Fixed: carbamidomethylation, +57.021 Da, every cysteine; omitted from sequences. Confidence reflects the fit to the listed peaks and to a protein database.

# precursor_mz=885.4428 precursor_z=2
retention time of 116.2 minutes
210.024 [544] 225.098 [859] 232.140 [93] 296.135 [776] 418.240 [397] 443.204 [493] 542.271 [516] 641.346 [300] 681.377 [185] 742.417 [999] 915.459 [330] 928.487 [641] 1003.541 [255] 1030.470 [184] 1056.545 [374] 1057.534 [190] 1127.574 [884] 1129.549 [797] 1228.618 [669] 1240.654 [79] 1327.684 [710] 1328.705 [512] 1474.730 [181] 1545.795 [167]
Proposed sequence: SHAFVVVDTPEQAVDR (very likely, 90%)
Molecular formula: C77H120N22O26; Monoisotopic mass: 1768.8744 Da; Explained intensity: 52%; Backbone bonds with an ion: 7 of 15; From protein: AMP nucleosidase (amn, Q88DP5); Residues: 2-17; Protein's organism: Pseudomonas putida; Measured neutral mass: 1768.871 Da
Annotation: b2 = 225.098, b3 = 296.135, b4 = 443.204, b5 = 542.271, b6 = 641.346, y8 = 915.459, y9 = 1030.470, y10 = 1129.549, y11 = 1228.618, y12 = 1327.684, y14 = 1545.795

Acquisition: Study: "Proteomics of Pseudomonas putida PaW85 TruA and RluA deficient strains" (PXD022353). The sample was sourced from Pseudomonas putida KT2440. Experimental condition: strain: PaW85 (KT2440 isogenic); material: whole cells; genotype: truA deletion; medium: M9 glucose + casamino acids; time: mid-log phase. Proteins were subjected to digestion with trypsin. Source instrument: LTQ Orbitrap XL.